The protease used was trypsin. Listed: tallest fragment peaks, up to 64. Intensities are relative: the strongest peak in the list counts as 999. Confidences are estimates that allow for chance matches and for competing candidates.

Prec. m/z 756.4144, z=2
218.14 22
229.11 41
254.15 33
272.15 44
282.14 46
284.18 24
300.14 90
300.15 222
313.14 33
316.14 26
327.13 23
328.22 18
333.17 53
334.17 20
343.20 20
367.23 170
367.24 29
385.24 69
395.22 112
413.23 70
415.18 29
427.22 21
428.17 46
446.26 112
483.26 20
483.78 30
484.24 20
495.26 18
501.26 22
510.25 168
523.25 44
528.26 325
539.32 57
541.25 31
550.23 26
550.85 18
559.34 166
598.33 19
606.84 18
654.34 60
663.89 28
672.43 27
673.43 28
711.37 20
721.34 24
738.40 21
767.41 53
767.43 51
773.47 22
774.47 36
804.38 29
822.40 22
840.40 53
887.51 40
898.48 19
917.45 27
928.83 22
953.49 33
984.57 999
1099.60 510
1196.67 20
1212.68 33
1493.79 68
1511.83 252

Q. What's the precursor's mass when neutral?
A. By the relation M = (m/z − 1.00728) × 2, M is 1510.814 Da.

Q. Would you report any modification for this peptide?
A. No modifications to list.

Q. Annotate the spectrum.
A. 272.15 a3, 282.14 b3-H2O, 300.15 b3, 327.13 internal-DPN, 328.22 internal-TII, 333.17 y3, 395.22 b4-H2O, 446.26 y4, 483.78 y9-H2O++, 510.25 b5-H2O, 528.26 b5, 559.34 y5, 598.33 y11-NH3++, 606.84 y11++, 672.43 y6, 721.34 b7-H2O, 773.47 y7, 822.40 b8-H2O, 840.40 b8, 887.51 y8, 953.49 b9, 984.57 y9, 1099.60 y10, 1212.68 y11, 1511.83 p

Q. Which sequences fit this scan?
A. EGLIDPNTIIIDAK (99%)

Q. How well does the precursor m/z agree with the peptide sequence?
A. The computed m/z is 756.4194; the error is therefore -6.6 ppm.

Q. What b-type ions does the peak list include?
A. b3, b5, b8 and b9.